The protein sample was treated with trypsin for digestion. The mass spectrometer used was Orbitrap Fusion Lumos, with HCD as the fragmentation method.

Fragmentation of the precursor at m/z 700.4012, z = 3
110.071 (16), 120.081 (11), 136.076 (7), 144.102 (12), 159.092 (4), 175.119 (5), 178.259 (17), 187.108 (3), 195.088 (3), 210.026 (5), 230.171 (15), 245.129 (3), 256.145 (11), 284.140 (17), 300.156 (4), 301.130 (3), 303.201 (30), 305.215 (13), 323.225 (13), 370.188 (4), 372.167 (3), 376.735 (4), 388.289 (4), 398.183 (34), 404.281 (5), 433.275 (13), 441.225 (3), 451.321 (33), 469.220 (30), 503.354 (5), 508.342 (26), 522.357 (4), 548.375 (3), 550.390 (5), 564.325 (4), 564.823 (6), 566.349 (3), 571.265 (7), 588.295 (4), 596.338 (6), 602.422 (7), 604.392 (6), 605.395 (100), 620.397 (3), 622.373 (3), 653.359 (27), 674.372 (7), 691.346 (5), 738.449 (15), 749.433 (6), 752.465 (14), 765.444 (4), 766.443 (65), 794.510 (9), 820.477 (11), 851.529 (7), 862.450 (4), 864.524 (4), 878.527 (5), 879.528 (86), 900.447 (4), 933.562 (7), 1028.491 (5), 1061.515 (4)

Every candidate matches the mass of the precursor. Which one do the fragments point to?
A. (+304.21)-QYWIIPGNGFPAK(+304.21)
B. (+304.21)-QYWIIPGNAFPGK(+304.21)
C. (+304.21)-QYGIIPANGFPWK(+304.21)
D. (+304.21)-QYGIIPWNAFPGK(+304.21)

It is D, (+304.21)-QYGIIPWNAFPGK(+304.21). Compare the matched b and y ions: 4 for A, 8 for B, 6 for C and 11 for D.

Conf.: firm
Peak identities: 120.081 is imm. F, 136.076 is imm. Y, 159.092 is imm. W, 245.129 is internal FP, 256.145 is internal PW-28, 284.140 is internal PW, 301.130 is internal WN, 303.201 is y3^2, 305.215 is cleaved tag, 372.167 is internal WNA, 376.735 is y4^2, 398.183 is internal PWN, 433.275 is b1, 451.321 is y1, 469.220 is internal PWNA, 508.342 is y2, 596.338 is b2, 605.395 is y3, 653.359 is b3, 738.449 is a4, 752.465 is y4, 766.443 is b4, 851.529 is a5, 879.528 is b5
Probably co-isolated: (+304.21)-TTIEAIHGLMSQVIK(+304.21)DK(+304.21), charge 4, m/z 699.92; its peaks: 566.349 is y2, 620.397 is b3, 749.433 is b4, 820.477 is b5, 933.562 is b6